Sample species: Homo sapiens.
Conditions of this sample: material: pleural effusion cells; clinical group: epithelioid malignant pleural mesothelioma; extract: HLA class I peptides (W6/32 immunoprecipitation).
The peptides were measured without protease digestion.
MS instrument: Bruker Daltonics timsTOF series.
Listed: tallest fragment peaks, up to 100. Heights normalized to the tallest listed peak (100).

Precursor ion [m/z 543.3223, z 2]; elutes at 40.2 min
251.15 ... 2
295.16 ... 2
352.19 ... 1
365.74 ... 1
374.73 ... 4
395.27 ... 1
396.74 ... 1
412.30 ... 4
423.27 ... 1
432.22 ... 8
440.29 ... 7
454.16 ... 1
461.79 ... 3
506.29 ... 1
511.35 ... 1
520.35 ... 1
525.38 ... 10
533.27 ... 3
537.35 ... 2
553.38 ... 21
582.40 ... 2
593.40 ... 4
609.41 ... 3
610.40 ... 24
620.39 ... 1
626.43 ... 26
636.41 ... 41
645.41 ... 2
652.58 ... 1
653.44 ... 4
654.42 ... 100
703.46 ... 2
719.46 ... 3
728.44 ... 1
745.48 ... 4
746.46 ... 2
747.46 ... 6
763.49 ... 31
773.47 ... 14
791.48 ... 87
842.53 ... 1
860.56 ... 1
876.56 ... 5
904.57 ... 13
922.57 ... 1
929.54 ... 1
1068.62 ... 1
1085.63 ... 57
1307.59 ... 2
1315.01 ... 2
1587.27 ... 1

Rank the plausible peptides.
RLGILTHLY [0.99]

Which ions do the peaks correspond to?
432.22 y3; 533.27 y4; 929.54 y8; 440.29 b4; 553.38 b5; 654.42 b6; 791.48 b7; 904.57 b8; 423.27 b4-17; 636.41 b6-18; 773.47 b7-18; 412.30 a4; 525.38 a5; 626.43 a6; 763.49 a7; 876.56 a8; 1085.63 p; 251.15 internal HL; 352.19 internal LTH